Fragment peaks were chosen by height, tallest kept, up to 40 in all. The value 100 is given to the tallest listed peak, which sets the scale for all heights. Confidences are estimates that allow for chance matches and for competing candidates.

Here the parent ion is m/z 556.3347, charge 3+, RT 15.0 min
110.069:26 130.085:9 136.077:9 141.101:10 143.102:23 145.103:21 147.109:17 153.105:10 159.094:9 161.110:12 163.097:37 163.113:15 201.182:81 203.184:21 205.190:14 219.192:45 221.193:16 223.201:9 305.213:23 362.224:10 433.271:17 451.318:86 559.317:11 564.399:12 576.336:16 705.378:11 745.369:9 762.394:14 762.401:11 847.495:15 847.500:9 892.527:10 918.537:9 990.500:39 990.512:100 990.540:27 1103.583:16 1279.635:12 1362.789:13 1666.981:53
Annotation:
y1 +K(itraq8) 451.318
y2 +L 564.399
b2 +(itraq8)-RD 576.336
b3 +E 705.378
b4 +G 762.401
b6 +ID 990.512
b7 +L 1103.583
b4-17 745.369
parent 1666.981
whole tag 305.213
Peptide matches: {"(itraq8)-RDEGIDLLK(itraq8)": "99%"}
Error: -3.1 ppm
Matched intensity: 37%
Backbone bonds with an ion: 6 of 8
Stretches of unproven order: R1-D2, I5-D6

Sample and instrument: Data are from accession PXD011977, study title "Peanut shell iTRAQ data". Species: Arachis hypogaea. Sample details: run type: fraction series; material: shell; extract: high-pH reversed-phase peptide fraction; itraq channels: mixed treatment conditions. The protease here was trypsin. The instrument used was TripleTOF 5600.